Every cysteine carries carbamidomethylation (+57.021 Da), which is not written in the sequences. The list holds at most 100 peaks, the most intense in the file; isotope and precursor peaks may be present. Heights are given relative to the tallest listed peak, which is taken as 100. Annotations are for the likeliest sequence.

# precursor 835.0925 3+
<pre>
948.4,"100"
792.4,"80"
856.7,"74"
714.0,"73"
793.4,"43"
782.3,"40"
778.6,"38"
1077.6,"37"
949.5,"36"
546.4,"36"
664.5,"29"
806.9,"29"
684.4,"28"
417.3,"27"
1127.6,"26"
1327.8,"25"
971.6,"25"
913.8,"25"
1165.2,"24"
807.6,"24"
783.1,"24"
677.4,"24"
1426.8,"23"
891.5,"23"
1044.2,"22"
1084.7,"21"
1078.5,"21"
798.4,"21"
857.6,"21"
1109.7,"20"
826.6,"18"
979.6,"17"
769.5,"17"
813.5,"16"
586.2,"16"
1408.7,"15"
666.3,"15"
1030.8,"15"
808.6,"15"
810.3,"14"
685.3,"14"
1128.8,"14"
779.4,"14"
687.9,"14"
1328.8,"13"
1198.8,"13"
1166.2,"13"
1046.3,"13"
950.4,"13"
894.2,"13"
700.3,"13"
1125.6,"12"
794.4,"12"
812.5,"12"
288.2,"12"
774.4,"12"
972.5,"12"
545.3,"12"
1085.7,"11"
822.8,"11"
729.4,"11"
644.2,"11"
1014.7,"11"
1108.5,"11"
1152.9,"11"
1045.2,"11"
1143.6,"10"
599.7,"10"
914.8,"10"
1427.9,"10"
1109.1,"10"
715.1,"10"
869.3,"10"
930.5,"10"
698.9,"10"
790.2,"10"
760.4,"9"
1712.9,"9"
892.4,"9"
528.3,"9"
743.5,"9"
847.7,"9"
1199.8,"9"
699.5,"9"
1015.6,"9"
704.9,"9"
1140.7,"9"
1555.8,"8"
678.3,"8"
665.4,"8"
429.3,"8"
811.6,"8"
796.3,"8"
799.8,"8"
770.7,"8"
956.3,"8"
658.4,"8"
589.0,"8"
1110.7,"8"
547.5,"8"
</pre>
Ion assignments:
288.2: y2
417.3: y3
546.4: y4
677.4: y5
792.4: y6
891.5: y7
948.4: y8
1077.6: y9
589.0: y10²⁺
1046.3: y19²⁺
528.3: b5
684.4: b7
812.5: b8
1014.7: b10
1127.6: b11
1198.8: b12
1327.8: b13
664.5: b13²⁺
1426.8: b14
714.0: b14²⁺
1555.8: b15
778.6: b15²⁺
806.9: b16²⁺
856.7: b17²⁺
1044.2: b20²⁺
1108.5: b21²⁺
1165.2: b22²⁺
774.4: y6-H2O
930.5: y8-H2O
704.9: b14-H2O²⁺
769.5: b15-H2O²⁺
979.6: b19²⁺ or y18-H2O²⁺
547.5: y4 iso1
678.3: y5 iso1
685.3: b7 iso1
793.4: y6 iso1
892.4: y7 iso1
949.5: y8 iso1
1015.6: b10 iso1
1078.5: y9 iso1
1128.8: b11 iso1
1199.8: b12 iso1
1328.8: b13 iso1
1427.9: b14 iso1
Possible identities:
  VTVIDGVQTTIAEVEGVDMEELR	99%
Share of listed intensity explained: 59%
Bonds covered: 17 of 22
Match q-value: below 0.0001
Protein: Alanine--tRNA ligase (alaS, A0AAC9QT51)
Location: 767-789
Observed mass: 2502.256 Da
Residues the ladder does not order: V1-I4, G6-V7

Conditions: Sampled organism(s): Eubacterium limosum. Experimental condition: strain: ATCC 8486; material: cells; medium: defined medium with 50 mM proline betaine; treatment: growth substrate proline betaine. The proteins were cleaved with trypsin. Analysis was carried out on Orbitrap Fusion. Fragment masses are of low resolution, good to about 0.5 m/z.